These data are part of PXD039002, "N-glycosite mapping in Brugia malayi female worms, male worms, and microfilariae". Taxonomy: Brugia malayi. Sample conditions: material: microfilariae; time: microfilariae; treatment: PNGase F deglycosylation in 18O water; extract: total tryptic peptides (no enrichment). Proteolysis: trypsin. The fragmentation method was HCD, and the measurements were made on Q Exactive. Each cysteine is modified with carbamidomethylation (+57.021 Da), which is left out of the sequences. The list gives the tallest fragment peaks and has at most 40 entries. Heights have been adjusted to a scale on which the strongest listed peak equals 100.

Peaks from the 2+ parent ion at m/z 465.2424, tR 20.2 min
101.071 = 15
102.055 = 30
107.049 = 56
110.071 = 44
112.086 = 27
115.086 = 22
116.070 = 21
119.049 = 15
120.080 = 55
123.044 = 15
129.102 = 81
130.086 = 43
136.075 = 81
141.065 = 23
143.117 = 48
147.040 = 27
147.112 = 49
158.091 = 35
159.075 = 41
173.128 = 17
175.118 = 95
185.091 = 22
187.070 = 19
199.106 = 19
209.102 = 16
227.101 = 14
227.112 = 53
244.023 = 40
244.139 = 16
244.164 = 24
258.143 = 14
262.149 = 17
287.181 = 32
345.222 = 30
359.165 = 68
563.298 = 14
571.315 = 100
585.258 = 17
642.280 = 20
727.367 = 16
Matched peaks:
175.12 y1 +R
345.22 y3 +GL
571.32 y5 +PE
244.14 b2 +SR
359.17 b3 +D
585.26 b5 +PE
642.28 b6 +G
158.09 y1-NH3
227.11 b2-NH3
102.06 imm(E)
112.09 imm(R-NH3)
Assignment: SRDPEGLR
Confidence: 99%
PTMs: none; Chemical formula: C37H64N14O14; Theoretical neutral mass: 928.4726 Da; Mass error: -2.6 ppm; Matched intensity: 35%; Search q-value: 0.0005